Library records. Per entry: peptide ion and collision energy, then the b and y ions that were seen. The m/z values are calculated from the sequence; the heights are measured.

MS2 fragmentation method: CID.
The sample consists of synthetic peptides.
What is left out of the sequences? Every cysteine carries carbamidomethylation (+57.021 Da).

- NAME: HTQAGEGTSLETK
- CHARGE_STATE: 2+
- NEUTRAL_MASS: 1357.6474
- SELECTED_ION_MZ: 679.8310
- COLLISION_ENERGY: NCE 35
| m/z | int | ion |
| ----- | ----- | ----- |
| 239.114 | 55 | b2 |
| 248.160 | 61 | y2 |
| 312.640 | 6 | b6 2+ |
| 341.151 | 26 | b7 2+ |
| 367.172 | 9 | b3 |
| 368.198 | 4 | y7 2+ |
| 377.203 | 17 | y3 |
| 432.719 | 1 | y8 2+ |
| 435.191 | 2 | b9 2+ |
| 438.210 | 26 | b4 |
| 461.230 | 3 | y9 2+ |
| 490.287 | 12 | y4 |
| 491.733 | 3 | b10 2+ |
| 495.231 | 6 | b5 |
| 496.748 | 3 | y10 2+ |
| 556.254 | 7 | b11 2+ |
| 560.778 | 4 | y11 2+ |
| 577.319 | 20 | y5 |
| 606.778 | 27 | b12 2+ |
| 611.302 | 19 | y12 2+ |
| 624.274 | 27 | b6 |
| 735.388 | 65 | y7 |
| 782.343 | 10 | b8 |
| 864.431 | 12 | y8 |
| 869.375 | 14 | b9 |
| 921.452 | 81 | y9 |
| 982.459 | 22 | b10 |
| 992.490 | 100 | y10 |
| 1111.501 | 77 | b11 |
| 1120.548 | 93 | y11 |
| 1212.549 | 18 | b12 |
| 1221.596 | 58 | y12 |
END

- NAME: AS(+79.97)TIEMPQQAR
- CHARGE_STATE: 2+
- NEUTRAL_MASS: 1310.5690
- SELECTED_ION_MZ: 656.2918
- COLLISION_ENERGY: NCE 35
| m/z | int | ion |
| ----- | ----- | ----- |
| 246.156 | 3 | y2 |
| 374.215 | 4 | y3 |
| 453.174 | 4 | b4 |
| 486.750 | 1 | y8 2+ |
| 502.273 | 2 | y4 |
| 537.274 | 1 | y9 2+ |
| 582.217 | 11 | b5 |
| 599.326 | 100 | y5 |
| 713.258 | 8 | b6 |
| 730.366 | 46 | y6 |
| 859.409 | 28 | y7 |
| 938.369 | 1 | b8 |
| 972.493 | 3 | y8 |
| 1066.427 | 1 | b9 |
| 1137.465 | 2 | b10 |
END

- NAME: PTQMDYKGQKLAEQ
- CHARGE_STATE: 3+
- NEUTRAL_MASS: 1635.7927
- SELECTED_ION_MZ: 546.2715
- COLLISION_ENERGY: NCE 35
| m/z | int | ion |
| ----- | ----- | ----- |
| 199.108 | 6 | b2 |
| 276.119 | 3 | y2 |
| 327.166 | 8 | b3 |
| 347.156 | 2 | y3 |
| 387.211 | 3 | y7 2+ |
| 432.700 | 2 | b7 2+ |
| 451.259 | 8 | y8 2+ |
| 458.207 | 7 | b4 |
| 460.240 | 8 | y4 |
| 461.210 | 4 | b8 2+ |
| 525.240 | 9 | b9 2+ |
| 532.790 | 100 | y9 2+ |
| 573.234 | 64 | b5 |
| 588.335 | 5 | y5 |
| 589.287 | 3 | b10 2+ |
| 590.304 | 10 | y10 2+ |
| 645.829 | 6 | b11 2+ |
| 655.824 | 35 | y11 2+ |
| 681.348 | 13 | b12 2+ |
| 716.394 | 4 | y6 |
| 719.853 | 73 | y12 2+ |
| 736.297 | 20 | b6 |
| 745.869 | 94 | b13 2+ |
| 770.377 | 65 | y13 2+ |
| 773.415 | 25 | y7 |
| 864.392 | 5 | b7 |
| 901.510 | 2 | y8 |
| 1064.573 | 1 | y9 |
END

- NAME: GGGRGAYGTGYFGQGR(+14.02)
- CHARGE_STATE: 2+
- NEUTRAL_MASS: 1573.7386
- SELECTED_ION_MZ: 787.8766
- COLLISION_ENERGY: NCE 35
| m/z | int | ion |
| ----- | ----- | ----- |
| 246.156 | 2 | y2 |
| 328.173 | 23 | b4 |
| 338.662 | 1 | b8 2+ |
| 374.215 | 5 | y3 |
| 385.194 | 6 | b5 |
| 417.696 | 2 | b10 2+ |
| 431.236 | 21 | y4 |
| 450.222 | 1 | y8 2+ |
| 456.231 | 12 | b6 |
| 478.733 | 1 | y9 2+ |
| 499.228 | 2 | b11 2+ |
| 560.265 | 3 | y10 2+ |
| 572.762 | 4 | b12 2+ |
| 578.305 | 32 | y5 |
| 595.783 | 3 | y11 2+ |
| 601.273 | 4 | b13 2+ |
| 619.295 | 30 | b7 |
| 624.294 | 2 | y12 2+ |
| 665.302 | 8 | b14 2+ |
| 676.316 | 17 | b8 |
| 693.813 | 20 | b15 2+ |
| 702.344 | 14 | y13 2+ |
| 730.855 | 16 | y14 2+ |
| 741.368 | 36 | y6 |
| 759.366 | 19 | y15 2+ |
| 777.364 | 14 | b9 |
| 798.389 | 39 | y7 |
| 834.385 | 16 | b10 |
| 899.437 | 32 | y8 |
| 956.458 | 100 | y9 |
| 997.449 | 52 | b11 |
| 1119.522 | 65 | y10 |
| 1144.517 | 46 | b12 |
| 1190.559 | 22 | y11 |
| 1201.538 | 26 | b13 |
| 1247.580 | 91 | y12 |
| 1329.597 | 23 | b14 |
| 1386.619 | 49 | b15 |
| 1403.682 | 10 | y13 |
END